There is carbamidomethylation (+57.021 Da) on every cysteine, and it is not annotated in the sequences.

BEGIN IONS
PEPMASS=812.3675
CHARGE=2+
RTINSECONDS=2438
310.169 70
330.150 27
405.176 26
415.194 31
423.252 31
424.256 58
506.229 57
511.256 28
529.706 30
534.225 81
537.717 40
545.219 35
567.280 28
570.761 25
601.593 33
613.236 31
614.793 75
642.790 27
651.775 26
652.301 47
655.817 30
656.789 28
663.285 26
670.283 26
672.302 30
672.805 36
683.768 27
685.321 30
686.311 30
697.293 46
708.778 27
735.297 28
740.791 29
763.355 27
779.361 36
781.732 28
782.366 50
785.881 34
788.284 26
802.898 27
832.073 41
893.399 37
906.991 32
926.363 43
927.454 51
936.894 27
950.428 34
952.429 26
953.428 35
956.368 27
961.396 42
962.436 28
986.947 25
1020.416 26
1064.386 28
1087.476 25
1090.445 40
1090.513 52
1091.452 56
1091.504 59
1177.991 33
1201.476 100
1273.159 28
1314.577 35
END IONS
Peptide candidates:
1) (-17.03)-QVADHYDNFQIYK | 0.90
PTMs: cyclisation to pyroglutamate on the N-terminus | Calculated monoisotopic mass: 1622.7365 Da | Precursor error: -9.9 ppm | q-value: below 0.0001 | Precursor neutral mass: 1622.720 Da
Fragment ions: {"b10": 1201.48, "b5": 534.23, "y8": 1090.51, "y7": 927.45, "b6": 697.29, "b8": 926.36, "b11": 1314.58, "y3": 423.25, "y10-NH3++": 663.29}

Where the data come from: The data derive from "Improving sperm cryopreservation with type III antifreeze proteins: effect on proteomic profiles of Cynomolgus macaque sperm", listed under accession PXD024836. Sample conditions: organism: Macaca fascicularis; material: sperm. Digestion enzyme: trypsin. The instrument in this experiment was timsTOF Pro.